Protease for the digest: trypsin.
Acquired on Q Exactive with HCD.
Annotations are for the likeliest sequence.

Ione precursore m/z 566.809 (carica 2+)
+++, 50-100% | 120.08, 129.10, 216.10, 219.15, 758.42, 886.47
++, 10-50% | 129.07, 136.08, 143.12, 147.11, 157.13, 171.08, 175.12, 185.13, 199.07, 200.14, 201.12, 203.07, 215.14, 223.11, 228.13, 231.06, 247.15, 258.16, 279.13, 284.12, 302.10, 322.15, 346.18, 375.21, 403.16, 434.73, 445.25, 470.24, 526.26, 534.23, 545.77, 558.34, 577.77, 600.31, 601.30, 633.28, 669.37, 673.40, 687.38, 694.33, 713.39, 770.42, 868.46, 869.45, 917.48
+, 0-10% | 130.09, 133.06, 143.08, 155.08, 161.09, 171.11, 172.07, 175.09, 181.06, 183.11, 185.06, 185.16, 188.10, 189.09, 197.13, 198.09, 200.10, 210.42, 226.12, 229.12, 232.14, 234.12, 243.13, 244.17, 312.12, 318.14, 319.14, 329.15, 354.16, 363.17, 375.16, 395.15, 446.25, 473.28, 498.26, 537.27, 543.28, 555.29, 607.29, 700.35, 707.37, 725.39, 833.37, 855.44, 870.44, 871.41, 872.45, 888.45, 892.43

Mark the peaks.
y1 +R = 175.12; y2 +G = 232.14; y3 +N = 346.18; y4 +V = 445.25; y5 +L = 558.34; y6 +E = 687.38; y7 +A = 758.42; y8 +Q = 886.47; b2 +FV = 247.15; b3 +Q = 375.21; b4 +A = 446.25; y3-NH3 = 329.15; y6-H2O = 669.37; y8-H2O = 868.46; y8-NH3 = 869.45; y8-H2O²⁺ = 434.73; b7-NH3 = 770.42; a2 = 219.15; internal NG = 172.07; internal QA = 200.10; internal VQ-CO = 200.14; internal EL-CO = 215.14; internal VQ = 228.13; internal EL = 243.13; immonium F = 120.08

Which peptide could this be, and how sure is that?
FVQAELVNGR (99%)

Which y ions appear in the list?
y1, y2, y3, y4, y5, y6, y7 and y8.

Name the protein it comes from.
Chlorophyll a-b binding protein 4, chloroplastic (LHCA4, P27521), residues 92 to 101.